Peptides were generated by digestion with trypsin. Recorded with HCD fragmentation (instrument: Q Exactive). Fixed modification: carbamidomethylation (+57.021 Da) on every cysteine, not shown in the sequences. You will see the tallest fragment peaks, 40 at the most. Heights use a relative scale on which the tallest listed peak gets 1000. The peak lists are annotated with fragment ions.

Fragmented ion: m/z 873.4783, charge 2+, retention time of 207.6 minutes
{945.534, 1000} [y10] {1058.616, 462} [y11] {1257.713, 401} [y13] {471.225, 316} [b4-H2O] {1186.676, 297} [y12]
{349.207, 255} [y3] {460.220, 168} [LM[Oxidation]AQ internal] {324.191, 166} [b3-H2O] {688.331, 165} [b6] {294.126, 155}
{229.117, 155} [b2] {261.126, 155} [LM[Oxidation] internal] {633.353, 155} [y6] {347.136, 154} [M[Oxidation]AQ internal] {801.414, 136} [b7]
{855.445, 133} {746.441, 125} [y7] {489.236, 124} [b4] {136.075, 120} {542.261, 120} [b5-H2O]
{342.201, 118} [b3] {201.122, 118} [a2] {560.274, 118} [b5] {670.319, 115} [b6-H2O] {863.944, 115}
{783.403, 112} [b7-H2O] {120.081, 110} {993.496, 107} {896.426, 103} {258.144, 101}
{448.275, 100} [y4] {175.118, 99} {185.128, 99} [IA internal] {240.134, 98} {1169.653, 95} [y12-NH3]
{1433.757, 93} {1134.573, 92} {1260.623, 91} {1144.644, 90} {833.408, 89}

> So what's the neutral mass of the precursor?
From (m/z − 1.00728) × 2 we get 1744.942 Da.

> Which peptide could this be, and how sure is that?
EVLM[Oxidation]AQIAGAINAVTTK, probability 0.99

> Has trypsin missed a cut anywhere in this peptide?
It has none.

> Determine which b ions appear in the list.
b2, b3, b4, b5, b6 and b7.

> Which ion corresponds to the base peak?
Peak at m/z 945.534, assigned y10: the last 10 residues (AGAINAVTTK), charge 1+.